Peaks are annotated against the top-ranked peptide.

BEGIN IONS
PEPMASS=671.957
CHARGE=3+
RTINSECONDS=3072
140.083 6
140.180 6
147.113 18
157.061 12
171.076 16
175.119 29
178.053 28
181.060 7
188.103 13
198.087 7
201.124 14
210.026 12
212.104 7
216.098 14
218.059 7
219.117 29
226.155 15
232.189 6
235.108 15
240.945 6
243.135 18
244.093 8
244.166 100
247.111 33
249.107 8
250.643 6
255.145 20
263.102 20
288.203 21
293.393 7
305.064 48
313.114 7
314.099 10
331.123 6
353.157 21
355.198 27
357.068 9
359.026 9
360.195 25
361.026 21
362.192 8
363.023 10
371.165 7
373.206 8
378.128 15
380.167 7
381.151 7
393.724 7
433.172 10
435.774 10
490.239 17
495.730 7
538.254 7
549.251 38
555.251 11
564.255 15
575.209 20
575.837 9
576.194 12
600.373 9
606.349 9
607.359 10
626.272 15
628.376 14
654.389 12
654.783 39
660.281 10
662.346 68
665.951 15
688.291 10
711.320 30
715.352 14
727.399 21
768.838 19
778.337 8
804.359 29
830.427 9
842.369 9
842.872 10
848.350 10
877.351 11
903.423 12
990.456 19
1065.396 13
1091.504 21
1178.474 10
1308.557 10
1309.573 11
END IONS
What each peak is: 147.113 is y1 +K, 244.166 is y2 +P, 373.206 is y3 +E, 600.373 is y5 +KV, 830.427 is y7 +DD, 990.456 is y8 +C(cam), 495.730 is y8²⁺, 1091.504 is y9 +T, 626.272 is y10²⁺ +C(cam), 1308.557 is y11 +G, 654.783 is y11²⁺, 711.320 is y12²⁺ +L, 768.838 is y13²⁺ +D, 842.369 is y14²⁺ +F, 216.098 is b2 +QS, 331.123 is b3 +D, 226.155 is y2-H2O, 355.198 is y3-H2O, 198.087 is b2-H2O, 313.114 is b3-H2O, 314.099 is b3-NH3, 575.209 is b5-H2O, 576.194 is b5-NH3, 688.291 is b6-H2O, 188.103 is a2, 665.951 is prec-H2O³⁺, 378.128 is DFD internal, 842.872 is y14²⁺ isotope
Interpretation: QSDFDLGC(cam)TC(cam)DDKVEPK - near certain
Monoisotopic mass: 2012.8456 Da | Intensity explained: 35% | Bond coverage: 13 of 16 | Species: Mus musculus | Precursor neutral mass: 2012.849 Da | Cleavage: one end was not made by the enzyme

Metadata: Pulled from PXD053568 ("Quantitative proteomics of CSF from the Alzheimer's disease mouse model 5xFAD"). The sample derives from Mus musculus. The digesting enzyme was trypsin. The measurements used Q Exactive HF as the mass spectrometer and HCD for fragmentation.